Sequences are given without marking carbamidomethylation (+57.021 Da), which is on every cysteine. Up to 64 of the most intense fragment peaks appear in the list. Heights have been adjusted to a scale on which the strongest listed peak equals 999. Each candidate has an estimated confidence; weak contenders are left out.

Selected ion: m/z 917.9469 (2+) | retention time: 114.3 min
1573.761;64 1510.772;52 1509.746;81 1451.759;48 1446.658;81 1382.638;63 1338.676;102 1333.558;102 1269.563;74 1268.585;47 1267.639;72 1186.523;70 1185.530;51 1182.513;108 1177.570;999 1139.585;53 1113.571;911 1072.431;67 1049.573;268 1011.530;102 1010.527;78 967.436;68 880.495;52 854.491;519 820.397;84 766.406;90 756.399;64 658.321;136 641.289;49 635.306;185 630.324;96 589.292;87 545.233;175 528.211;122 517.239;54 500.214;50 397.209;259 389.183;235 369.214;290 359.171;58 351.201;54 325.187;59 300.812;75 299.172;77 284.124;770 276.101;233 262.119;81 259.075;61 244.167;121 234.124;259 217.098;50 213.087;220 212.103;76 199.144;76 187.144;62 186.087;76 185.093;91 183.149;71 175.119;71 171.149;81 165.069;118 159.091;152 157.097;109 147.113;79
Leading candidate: NFPDAIPLM(ox)GEQALM(ox)R
Confidence: high, 90%
Elemental formula: C79H127N21O25S2
Matched intensity: 48%
Cleavages seen: 7 of 15
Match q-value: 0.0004
Order not fixed by the main ion series: N1-F2, D4-A5, P7-L8, G10-M15
Peaks accounted for: 175.119 = y1 | 234.124 = a2 | 262.119 = b2 | 284.124 = internal PDA | 359.171 = b3 | 397.209 = internal PDAI | 517.239 = a5 | 528.211 = b5-NH3 | 545.233 = b5 | 589.292 = y10(2+) | 630.324 = a6 | 641.289 = b6-NH3 | 658.321 = b6 | 756.399 = y7-CH4SO | 820.397 = y7 | 967.436 = y8 | 1113.571 = y10-CH4SO | 1177.570 = y10 | 1382.638 = b13-H2O | 1573.761 = y14

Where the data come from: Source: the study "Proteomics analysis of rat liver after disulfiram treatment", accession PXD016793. The sample under study is from Rattus norvegicus. Conditions of this sample: strain: Sprague-Dawley; material: liver; treatment: disulfiram; dose: 100 mg/kg body weight; medium: standard diet; time: 12 weeks. For digestion, trypsin was used. Instrument used: Q Exactive. Fragmentation used: HCD.